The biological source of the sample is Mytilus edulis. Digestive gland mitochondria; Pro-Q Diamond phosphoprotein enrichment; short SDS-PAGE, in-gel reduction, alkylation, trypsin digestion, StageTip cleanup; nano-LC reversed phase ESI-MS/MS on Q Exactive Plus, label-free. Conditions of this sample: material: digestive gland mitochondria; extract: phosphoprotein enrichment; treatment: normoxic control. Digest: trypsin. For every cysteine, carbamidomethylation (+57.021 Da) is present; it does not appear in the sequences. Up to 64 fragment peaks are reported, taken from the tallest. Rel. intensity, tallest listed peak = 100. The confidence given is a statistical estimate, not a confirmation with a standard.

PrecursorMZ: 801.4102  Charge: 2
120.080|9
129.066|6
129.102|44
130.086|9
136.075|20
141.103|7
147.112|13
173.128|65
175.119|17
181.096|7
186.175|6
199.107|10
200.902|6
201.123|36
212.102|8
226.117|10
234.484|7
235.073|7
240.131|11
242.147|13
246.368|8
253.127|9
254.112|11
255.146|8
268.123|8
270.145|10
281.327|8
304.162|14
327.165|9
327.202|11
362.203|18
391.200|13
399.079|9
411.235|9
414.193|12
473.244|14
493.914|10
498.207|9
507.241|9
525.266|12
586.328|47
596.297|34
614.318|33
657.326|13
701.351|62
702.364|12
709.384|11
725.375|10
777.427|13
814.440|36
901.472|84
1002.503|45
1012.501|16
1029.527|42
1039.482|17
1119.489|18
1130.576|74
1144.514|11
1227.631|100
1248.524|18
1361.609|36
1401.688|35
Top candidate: SLSSPTQSIDINSPR, probability 0.99
Mods: none
Formula: C66H112N20O26
Error: +0.1 ppm
Explained intensity: 48%
Backbone bonds with an ion: 9 of 14
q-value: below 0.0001
Protein: SPAG9 (MEDL_18121, A0A8S3R9W6)
Location: 217-231
Taxon: Mytilus edulis
Observed mass: 1600.806 Da
Order taken from the database: S1-L2, I9-D10, N12-P14
Fragment assignments: 175.119 -> y1, 473.244 -> y4, 586.328 -> y5, 814.440 -> y7, 1029.527 -> y9, 1130.576 -> y10, 1227.631 -> y11, 614.318 -> y11^2, 1401.688 -> y13, 201.123 -> b2, 701.351 -> b7, 255.146 -> y2-NH3, 1012.501 -> y9-NH3, 270.145 -> b3-H2O, 173.128 -> a2, 181.096 -> int. PT-H2O, 199.107 -> int. PT, 327.165 -> int. PTQ